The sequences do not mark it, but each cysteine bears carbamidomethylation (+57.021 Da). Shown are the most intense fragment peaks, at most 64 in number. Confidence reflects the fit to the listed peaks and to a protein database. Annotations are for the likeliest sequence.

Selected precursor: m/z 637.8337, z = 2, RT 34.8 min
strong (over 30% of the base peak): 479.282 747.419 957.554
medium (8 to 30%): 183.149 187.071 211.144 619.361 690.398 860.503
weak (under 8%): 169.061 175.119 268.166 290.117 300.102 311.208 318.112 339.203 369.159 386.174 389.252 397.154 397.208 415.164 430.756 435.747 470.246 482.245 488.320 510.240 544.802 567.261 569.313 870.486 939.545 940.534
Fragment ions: 169.061 is b2-H2O, 175.119 is y1, 183.149 is int PI-CO, 187.071 is b2, 211.144 is int PI, 268.166 is int PIG, 290.117 is a3, 300.102 is b3-H2O, 318.112 is b3, 339.203 is int PIGA, 389.252 is y3, 397.154 is b4-H2O, 415.164 is b4, 430.756 is y8++, 470.246 is int PIGAM, 479.282 is y9++, 488.320 is y4, 510.240 is b5-H2O, 544.802 is y10++, 567.261 is b6-H2O, 569.313 is int PIGAMV, 619.361 is y5, 690.398 is y6, 747.419 is y7, 860.503 is y8, 939.545 is y9-H2O, 940.534 is y9-NH3, 957.554 is y9
Top candidate: EGMPIGAMVTLR 0.99
Mods: none
Molecular formula: C54H95N15O16S2
Monoisotopic mass: 1273.6523 Da
Precursor mass error: +0.5 ppm
Explained intensity: 97%
Bond coverage: 9 of 11
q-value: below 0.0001
Protein's organism: Ferrimicrobium acidiphilum
Measured neutral mass: 1273.653 Da
Residues the ladder does not order: E1-G2, T10-L11

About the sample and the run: This one is from Ferrimicrobium acidiphilum DSM 19497. Recorded for this sample: strain: DSM 19497; material: cells. Proteins were cut into peptides with trypsin. Tandem mass spectra were obtained on Orbitrap Fusion by means of HCD fragmentation.